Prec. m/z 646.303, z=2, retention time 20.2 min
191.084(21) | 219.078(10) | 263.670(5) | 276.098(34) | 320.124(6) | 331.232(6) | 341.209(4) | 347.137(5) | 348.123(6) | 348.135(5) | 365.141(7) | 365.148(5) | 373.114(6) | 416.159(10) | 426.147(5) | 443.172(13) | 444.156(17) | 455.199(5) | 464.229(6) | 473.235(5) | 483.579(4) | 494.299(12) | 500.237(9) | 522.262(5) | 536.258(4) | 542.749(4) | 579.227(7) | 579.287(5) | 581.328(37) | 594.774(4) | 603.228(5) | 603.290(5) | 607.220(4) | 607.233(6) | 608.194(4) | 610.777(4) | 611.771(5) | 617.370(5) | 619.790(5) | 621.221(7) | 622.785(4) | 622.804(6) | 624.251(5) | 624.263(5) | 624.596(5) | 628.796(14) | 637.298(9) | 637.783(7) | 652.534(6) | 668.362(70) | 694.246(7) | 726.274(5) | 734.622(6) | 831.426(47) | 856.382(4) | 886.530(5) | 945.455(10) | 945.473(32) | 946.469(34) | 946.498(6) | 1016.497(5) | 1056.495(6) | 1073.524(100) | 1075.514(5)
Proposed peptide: SMGANYSSYLAK [confident, 99%]
Formula: C56H86N14O19S; Theoretical neutral mass: 1290.5914 Da; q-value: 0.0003; Measured neutral mass: 1290.591 Da; Residues whose order the peaks leave open: S1-M2, L10-K12
What each peak is:
y3+: 331.232
y4+: 494.299
y5+: 581.328
y6+: 668.362
y7+: 831.426
y8+: 945.473
y8++: 473.235
y9+: 1016.497
y10+: 1073.524
b2+: 219.078
b3+: 276.098
b4+: 347.137
b6+: 624.251
y8-H2O++: 464.229
y9-NH3++: 500.237
y10-NH3+: 1056.495
b5-H2O+: 443.172
b5-NH3+: 444.156
b6-NH3+: 607.220
b7-NH3+: 694.246
a2+: 191.084
precursor-H2O++: 637.298
precursor-NH3++: 637.783
internal NYS: 365.148
y8+ isotope: 946.469

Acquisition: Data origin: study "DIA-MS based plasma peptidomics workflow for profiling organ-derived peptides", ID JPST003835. This one is from Mus musculus. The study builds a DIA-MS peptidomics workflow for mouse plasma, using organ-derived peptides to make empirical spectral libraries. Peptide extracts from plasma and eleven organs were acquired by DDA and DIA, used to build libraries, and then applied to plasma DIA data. Conditions of this sample: material: muscle; extract: endogenous peptide extract. The peptides under study were measured in the absence of a protease digestion step. Instrument | timsTOF HT.